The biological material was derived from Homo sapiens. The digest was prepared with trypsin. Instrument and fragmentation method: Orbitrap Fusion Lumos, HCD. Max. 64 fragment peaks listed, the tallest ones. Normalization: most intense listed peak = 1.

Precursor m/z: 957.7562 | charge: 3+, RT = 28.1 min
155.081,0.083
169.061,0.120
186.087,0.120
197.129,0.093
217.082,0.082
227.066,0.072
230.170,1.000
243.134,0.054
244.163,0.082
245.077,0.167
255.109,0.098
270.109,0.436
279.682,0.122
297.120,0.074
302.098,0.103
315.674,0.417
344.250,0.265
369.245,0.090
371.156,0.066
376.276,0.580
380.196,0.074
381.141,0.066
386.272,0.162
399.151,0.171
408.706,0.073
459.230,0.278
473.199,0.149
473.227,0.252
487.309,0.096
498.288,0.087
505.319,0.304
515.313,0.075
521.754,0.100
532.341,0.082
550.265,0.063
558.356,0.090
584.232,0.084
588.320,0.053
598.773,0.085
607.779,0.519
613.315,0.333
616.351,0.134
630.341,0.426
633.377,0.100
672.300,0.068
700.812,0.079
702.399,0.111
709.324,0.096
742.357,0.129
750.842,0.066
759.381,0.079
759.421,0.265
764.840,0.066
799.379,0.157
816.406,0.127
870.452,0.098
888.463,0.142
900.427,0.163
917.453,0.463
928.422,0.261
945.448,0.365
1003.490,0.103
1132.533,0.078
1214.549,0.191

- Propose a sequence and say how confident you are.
  1. (+229.16)-REDEGEPGDEGQLEDEGS(+79.97)QEK(+229.16) 99%

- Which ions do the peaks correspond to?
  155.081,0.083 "internal PG"
169.061,0.120 "?"
186.087,0.120 "internal GQ"
197.129,0.093 "?"
217.082,0.082 "internal ED-CO"
227.066,0.072 "internal ED-H2O"
230.170,1.000 "whole tag"
243.134,0.054 "internal LE"
244.163,0.082 "?"
245.077,0.167 "internal ED"
255.109,0.098 "?"
270.109,0.436 "internal PGD"
279.682,0.122 "?"
297.120,0.074 "?"
302.098,0.103 "internal DEG"
315.674,0.417 "b3²⁺"
344.250,0.265 "?"
369.245,0.090 "?"
371.156,0.066 "?"
376.276,0.580 "y1"
380.196,0.074 "b4²⁺"
381.141,0.066 "?"
386.272,0.162 "b1"
399.151,0.171 "internal EPGD"
408.706,0.073 "b5²⁺"
459.230,0.278 "?"
473.199,0.149 "?"
473.227,0.252 "b6²⁺"
487.309,0.096 "y2-H2O"
498.288,0.087 "b2-NH3"
505.319,0.304 "y2"
515.313,0.075 "b2"
521.754,0.100 "b7²⁺"
532.341,0.082 "?"
550.265,0.063 "b8²⁺"
558.356,0.090 "?"
584.232,0.084 "internal PGDEGQ"
588.320,0.053 "?"
598.773,0.085 "b9-H2O²⁺"
607.779,0.519 "b9²⁺"
613.315,0.333 "b3-NH3"
616.351,0.134 "y3-NH3"
630.341,0.426 "b3"
633.377,0.100 "y3"
672.300,0.068 "b10²⁺"
700.812,0.079 "b11²⁺"
702.399,0.111 "y4-H3PO4"
709.324,0.096 "?"
742.357,0.129 "b4-NH3"
750.842,0.066 "?"
759.381,0.079 "b4"
759.421,0.265 "y5-H3PO4"
764.840,0.066 "b12²⁺"
799.379,0.157 "b5-NH3"
816.406,0.127 "b5"
870.452,0.098 "?"
888.463,0.142 "y6-H3PO4"
900.427,0.163 "?"
917.453,0.463 "a6"
928.422,0.261 "b6-NH3"
945.448,0.365 "b6"
1003.490,0.103 "y7-H3PO4"
1132.533,0.078 "y8-H3PO4"
1214.549,0.191 "b9"

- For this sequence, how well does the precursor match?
  The computed m/z is 957.7572; the error is therefore -1.0 ppm.

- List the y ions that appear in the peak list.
  y1, y2 and y3.

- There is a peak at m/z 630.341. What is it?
  m/z 630.341 is labelled b3, which refers to the first 3 residues (RED), charge 1+.

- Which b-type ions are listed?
  b1, b2, b3, b4, b5, b6, b7, b8, b9, b10, b11 and b12.